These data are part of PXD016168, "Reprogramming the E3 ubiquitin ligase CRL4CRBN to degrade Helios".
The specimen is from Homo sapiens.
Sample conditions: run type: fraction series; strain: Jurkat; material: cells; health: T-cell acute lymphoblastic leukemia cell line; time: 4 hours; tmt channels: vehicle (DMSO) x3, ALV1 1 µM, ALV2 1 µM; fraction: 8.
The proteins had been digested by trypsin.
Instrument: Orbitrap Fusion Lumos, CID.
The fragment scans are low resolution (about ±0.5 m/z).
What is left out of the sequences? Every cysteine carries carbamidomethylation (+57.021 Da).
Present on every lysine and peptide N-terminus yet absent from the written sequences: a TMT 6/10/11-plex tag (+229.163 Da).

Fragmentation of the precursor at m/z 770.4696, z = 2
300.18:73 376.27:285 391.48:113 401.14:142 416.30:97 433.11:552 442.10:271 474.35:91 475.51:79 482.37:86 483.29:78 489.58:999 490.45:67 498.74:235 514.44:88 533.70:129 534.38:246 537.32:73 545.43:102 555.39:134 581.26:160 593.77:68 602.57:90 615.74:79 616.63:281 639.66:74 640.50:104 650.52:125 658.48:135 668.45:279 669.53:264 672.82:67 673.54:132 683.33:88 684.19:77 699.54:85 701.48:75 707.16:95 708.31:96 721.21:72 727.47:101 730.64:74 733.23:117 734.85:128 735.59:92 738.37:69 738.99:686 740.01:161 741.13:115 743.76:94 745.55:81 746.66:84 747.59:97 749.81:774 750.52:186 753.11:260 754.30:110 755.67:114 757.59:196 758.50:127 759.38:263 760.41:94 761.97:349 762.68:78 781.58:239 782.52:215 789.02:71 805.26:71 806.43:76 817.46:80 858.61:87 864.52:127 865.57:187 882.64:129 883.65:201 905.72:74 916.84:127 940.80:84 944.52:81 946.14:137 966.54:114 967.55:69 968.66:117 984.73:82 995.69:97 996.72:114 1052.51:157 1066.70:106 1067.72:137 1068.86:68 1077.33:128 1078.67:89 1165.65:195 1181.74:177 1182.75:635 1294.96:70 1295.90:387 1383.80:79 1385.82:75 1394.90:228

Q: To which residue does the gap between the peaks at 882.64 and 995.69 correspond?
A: The separation is 113.05, consistent with leucine or isoleucine (L/I) at residue mass 113.08.

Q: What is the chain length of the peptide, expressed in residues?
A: Residues: 9.

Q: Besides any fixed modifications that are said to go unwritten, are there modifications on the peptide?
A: No reportable modification.

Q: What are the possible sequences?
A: WELVNPPVK (prob. 98%)

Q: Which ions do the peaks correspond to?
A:
| m/z | ion |
|---|---|
| 376.27 | y1+ |
| 882.64 | y6+ |
| 442.10 | y6++ |
| 995.69 | y7+ |
| 416.30 | b1+ |
| 545.43 | b2+ |
| 658.48 | b3+ |
| 757.59 | b4+ |
| 968.66 | b6+ |
| 555.39 | y3-NH3+ |
| 865.57 | y6-NH3+ |
| 640.50 | b3-H2O+ |

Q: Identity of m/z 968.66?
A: At m/z 968.66: b6+, corresponding to the first 6 residues (WELVNP), charge 1+.

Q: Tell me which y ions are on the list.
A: y1, y6 and y7.

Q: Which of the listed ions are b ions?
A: b1, b2, b3, b4 and b6.